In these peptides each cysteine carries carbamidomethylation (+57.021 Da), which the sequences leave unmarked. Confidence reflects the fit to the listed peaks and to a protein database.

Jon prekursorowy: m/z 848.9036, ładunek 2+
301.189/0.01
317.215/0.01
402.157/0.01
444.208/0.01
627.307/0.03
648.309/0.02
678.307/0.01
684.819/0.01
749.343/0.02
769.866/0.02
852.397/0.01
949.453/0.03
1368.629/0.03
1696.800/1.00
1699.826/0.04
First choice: SAGIDAYAGDKDTDGLK, 0.90
Mass error: -1.5 ppm; Share of listed intensity explained: 92%; Bonds covered: 7 of 16; Source protein: Putative transcription activator protein HfaB (hfaB, P27343); Stretches of unproven order: S1-A2, G3-I4, A6-Y7, G9-K11, D12-D14, G15-K17
Assignments: y3 at 317.22, b5 at 444.21, y12^2 at 627.31, y6 at 648.31, b7 at 678.31, y13^2 at 684.82, b8 at 749.34, y15^2 at 769.87, y13 at 1368.63, prec at 1696.80

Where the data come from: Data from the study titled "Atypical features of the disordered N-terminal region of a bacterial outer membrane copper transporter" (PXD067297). The analysed material came from Caulobacter vibrioides NA1000. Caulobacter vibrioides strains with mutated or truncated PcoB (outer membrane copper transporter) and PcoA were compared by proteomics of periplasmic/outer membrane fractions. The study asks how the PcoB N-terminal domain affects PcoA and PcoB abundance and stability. Sample details: strain: NA1000; medium: PYE. Cleaved with trypsin. Which instrument? timsTOF Pro.